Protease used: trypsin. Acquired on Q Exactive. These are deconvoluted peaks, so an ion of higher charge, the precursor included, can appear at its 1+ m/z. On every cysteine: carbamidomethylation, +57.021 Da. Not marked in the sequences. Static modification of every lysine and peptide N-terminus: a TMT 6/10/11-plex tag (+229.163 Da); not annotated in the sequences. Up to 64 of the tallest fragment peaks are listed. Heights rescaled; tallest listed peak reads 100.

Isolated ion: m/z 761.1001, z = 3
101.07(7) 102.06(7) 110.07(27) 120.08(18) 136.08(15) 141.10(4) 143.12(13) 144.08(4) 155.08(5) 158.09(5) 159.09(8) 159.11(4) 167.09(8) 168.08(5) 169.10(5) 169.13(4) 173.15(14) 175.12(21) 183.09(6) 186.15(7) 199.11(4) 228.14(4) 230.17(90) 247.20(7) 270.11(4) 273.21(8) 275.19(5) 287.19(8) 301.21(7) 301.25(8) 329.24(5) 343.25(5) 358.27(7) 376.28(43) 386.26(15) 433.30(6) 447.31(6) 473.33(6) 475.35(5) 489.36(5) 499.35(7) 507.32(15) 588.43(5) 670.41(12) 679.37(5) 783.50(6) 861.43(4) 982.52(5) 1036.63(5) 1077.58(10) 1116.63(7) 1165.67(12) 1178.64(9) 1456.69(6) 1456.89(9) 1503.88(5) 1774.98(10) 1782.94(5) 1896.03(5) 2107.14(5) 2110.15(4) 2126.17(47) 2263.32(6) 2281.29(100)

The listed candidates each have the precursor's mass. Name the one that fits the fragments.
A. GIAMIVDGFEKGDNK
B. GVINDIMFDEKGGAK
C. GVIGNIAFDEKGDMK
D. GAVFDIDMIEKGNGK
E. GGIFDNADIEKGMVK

Candidate C, GVIGNIAFDEKGDMK. Totals of matched b and y ions: 2 for A, 7 for B, 14 for C, 3 for D and 3 for E.

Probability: 99%
Fragment matches:
376.28	y1+
507.32	y2+
679.37	y4+
1036.63	y5+
1165.67	y6+
1782.94	y12+
1896.03	y13+
287.19	b1+
386.26	b2+
499.35	b3+
670.41	b5+
783.50	b6+
1116.63	b9+
1774.98	b13+
358.27	a2+
2281.29	prec+
102.06	E immonium
120.08	F immonium
230.17	whole tag